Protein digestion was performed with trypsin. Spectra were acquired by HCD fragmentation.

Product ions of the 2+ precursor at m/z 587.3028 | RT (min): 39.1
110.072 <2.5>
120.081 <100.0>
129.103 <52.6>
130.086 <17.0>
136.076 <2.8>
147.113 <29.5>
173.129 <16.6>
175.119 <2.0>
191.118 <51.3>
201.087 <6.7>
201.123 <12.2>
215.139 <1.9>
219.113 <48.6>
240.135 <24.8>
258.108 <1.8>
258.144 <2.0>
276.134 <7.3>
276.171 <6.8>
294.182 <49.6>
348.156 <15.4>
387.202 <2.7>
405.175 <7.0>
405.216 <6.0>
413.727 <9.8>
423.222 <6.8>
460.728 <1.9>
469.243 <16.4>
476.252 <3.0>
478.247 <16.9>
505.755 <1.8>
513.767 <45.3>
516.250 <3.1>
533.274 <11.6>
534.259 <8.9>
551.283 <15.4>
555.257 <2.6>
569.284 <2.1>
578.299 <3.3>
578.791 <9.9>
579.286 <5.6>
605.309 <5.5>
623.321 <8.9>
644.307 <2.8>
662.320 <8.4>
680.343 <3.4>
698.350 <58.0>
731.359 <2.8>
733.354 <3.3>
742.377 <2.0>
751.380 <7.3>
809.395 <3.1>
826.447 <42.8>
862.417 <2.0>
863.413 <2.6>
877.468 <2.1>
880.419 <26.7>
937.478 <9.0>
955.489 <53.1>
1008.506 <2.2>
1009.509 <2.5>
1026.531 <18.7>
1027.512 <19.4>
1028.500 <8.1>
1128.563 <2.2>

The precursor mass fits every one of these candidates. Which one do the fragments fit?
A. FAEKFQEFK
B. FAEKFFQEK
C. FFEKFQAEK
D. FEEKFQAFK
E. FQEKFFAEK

Answer: A
Counting the matched b and y ions gives 17 for A, 13 for B, 3 for C, 7 for D and 7 for E.

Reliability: 99%
Assignments: {"120.081": "immonium F", "698.350": "y5+", "955.489": "y7+", "129.103": "y1-H2O+", "191.118": "a2+", "294.182": "y2+", "219.113": "b2+", "513.767": "y8++", "826.447": "y6+", "147.113": "y1+", "880.419": "b7+", "240.135": "int EK-H2O", "1026.531": "y8+", "130.086": "y1-NH3+", "478.247": "y7++", "469.243": "y7-H2O++", "551.283": "y4+", "348.156": "b3+", "533.274": "y4-H2O+", "578.791": "prec-NH3++", "413.727": "y6++", "937.478": "y7-H2O+", "534.259": "y4-NH3+", "623.321": "b5+", "276.134": "int FQ", "751.380": "b6+", "405.175": "int FQE", "423.222": "y3+", "276.171": "y2-H2O+", "201.087": "int AE", "405.216": "y3-H2O+", "605.309": "b5-H2O+", "680.343": "y5-H2O+", "578.299": "prec-H2O++", "476.252": "b4+", "1009.509": "y8-NH3+", "862.417": "b7-H2O+", "258.144": "int EK", "258.108": "int QE"}